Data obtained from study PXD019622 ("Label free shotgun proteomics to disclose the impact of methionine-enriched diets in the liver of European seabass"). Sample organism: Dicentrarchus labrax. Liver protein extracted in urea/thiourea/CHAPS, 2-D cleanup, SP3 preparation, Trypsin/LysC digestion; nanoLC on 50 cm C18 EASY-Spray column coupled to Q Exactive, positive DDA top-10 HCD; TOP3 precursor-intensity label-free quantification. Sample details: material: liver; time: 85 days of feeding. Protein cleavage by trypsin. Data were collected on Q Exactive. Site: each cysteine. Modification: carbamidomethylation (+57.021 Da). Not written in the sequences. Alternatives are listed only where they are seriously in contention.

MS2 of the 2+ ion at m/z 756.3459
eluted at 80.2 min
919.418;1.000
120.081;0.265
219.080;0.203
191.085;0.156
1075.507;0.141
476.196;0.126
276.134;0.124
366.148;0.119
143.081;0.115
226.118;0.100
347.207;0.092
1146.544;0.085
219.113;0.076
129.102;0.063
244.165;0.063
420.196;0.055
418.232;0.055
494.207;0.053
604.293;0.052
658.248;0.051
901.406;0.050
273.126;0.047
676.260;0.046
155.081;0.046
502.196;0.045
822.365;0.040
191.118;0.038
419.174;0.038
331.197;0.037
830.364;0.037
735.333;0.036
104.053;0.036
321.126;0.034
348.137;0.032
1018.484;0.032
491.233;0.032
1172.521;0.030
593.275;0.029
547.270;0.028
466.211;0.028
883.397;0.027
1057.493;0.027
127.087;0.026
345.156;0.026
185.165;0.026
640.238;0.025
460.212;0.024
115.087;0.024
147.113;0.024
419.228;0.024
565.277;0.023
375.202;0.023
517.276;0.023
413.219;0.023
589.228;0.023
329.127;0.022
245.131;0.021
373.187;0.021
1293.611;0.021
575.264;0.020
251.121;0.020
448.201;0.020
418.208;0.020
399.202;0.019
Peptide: SMFAGVPSMGESSPK - 0.99
Monoisotopic mass: 1510.6796 Da; Precursor error: -1.6 ppm; Share of listed intensity explained: 75%; Cleavages seen: 13 of 14; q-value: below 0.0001; Organism: Dicentrarchus labrax; Observed mass: 1510.677 Da
Explained peaks: y1+ 147.11, y2+ 244.17, y3+ 331.20, y4+ 418.23, y5+ 547.27, y6+ 604.29, y7+ 735.33, y8+ 822.37, y9+ 919.42, y9++ 460.21, y10+ 1018.48, y11+ 1075.51, y12+ 1146.54, y13+ 1293.61, b2+ 219.08, b3+ 366.15, b5+ 494.21, b6+ 593.28, y1-H2O+ 129.10, y9-H2O+ 901.41, y11-H2O+ 1057.49, b3-H2O+ 348.14, b4-H2O+ 419.17, b5-H2O+ 476.20, b6-H2O+ 575.26, a2+ 191.09, a5+ 466.21, a6+ 565.28, internal FA-CO 191.12, internal FA 219.11, internal FAG 276.13, internal FAGV 375.20, internal PSMGE 502.20, internal PSMGES 589.23, M immonium 104.05, F immonium 120.08